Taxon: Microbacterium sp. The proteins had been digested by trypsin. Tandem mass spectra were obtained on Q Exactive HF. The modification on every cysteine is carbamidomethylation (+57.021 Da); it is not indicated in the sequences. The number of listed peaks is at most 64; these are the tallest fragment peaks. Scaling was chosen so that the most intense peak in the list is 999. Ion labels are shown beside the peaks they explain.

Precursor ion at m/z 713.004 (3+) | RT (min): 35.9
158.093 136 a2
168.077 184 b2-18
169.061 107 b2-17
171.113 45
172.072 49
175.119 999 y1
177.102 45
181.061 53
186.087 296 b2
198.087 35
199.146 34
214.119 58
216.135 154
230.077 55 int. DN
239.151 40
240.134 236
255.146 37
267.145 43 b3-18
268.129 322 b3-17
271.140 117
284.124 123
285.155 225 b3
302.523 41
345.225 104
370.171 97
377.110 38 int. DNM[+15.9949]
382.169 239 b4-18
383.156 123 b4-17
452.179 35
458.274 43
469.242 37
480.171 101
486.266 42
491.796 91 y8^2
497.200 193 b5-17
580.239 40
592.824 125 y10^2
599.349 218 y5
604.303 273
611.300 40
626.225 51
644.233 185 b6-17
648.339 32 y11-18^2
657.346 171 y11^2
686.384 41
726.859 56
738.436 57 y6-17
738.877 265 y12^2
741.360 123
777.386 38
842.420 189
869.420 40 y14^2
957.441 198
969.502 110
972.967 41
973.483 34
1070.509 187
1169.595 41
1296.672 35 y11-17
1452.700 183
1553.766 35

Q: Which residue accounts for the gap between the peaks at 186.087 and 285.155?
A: Subtraction gives 99.068, which matches the residue mass of valine (V) (99.068).

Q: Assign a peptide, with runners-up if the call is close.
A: QGVDNM[+15.9949]YESDQVRPVLDR [almost certain]
Another precursor seems to contribute: SKGNVVTPADVLDTHGSDAVR [z=3] - 216.14 -> b2 | 345.23 -> y3 | 486.27 -> b5 | 604.30 -> y6 | 686.38 -> b7 | 741.36 -> y7 | 957.44 -> y9 | 969.50 -> b10 | 1169.60 -> y11 | 1452.70 -> y14 | 1553.77 -> y15